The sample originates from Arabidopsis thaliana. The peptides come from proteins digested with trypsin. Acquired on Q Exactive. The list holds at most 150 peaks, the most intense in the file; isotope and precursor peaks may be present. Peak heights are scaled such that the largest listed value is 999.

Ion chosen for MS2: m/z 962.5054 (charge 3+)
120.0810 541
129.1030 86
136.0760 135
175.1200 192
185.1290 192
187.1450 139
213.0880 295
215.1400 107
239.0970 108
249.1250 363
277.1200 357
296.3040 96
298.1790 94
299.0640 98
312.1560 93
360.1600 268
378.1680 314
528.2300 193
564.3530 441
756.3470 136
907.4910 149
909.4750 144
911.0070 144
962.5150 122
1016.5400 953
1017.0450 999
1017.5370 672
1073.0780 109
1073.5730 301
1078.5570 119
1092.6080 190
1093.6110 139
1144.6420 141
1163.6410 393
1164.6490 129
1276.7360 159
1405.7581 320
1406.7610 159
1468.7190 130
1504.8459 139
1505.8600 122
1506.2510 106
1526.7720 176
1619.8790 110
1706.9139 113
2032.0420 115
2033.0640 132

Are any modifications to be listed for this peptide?
Yes (carbamidomethylation on K17).

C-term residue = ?
Arginine (R)

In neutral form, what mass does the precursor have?
With 1.00728 as the proton mass, (m/z − 1.00728) × 3 = 2884.494 Da.

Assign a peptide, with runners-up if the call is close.
FETLSYLPDLSDVELAK(+57.02)EVDYLLR
Confidence: 0.90

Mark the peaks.
y17(2+) M+1 = 1017.0450, y17(2+) = 1016.5400, imm. F = 120.0810, y4 = 564.3530, y9 = 1163.6410, a2 = 249.1250, b2 = 277.1200, y11 = 1405.7581, b3 = 378.1680, internal PD = 213.0880, b3-18 = 360.1600, internal PDLSD = 528.2300, y1 = 175.1200, internal LA = 185.1290, y8 = 1092.6080, y10 = 1276.7360, y11 M+1 = 1406.7610, y7 = 907.4910, y8 M+1 = 1093.6110, internal TL-28 = 187.1450, y12 = 1504.8459, imm. Y = 136.0760, y9 M+1 = 1164.6490, y12 M+1 = 1505.8600, y17 = 2032.0420, y14 = 1706.9139, y13 = 1619.8790, y18(2+) = 1073.0780, internal TL = 215.1400

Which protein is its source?
Ribulose bisphosphate carboxylase small subunit 2B, chloroplastic (RBCS-2B, P10797), residues 67 to 90; the same sequence is also encoded elsewhere (other genes: 3).

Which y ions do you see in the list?
y1, y4, y7, y8, y9, y10, y11, y12, y13, y14, y17 and y18.

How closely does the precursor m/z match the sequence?
The error is +6.8 ppm relative to the theoretical m/z of 962.4988.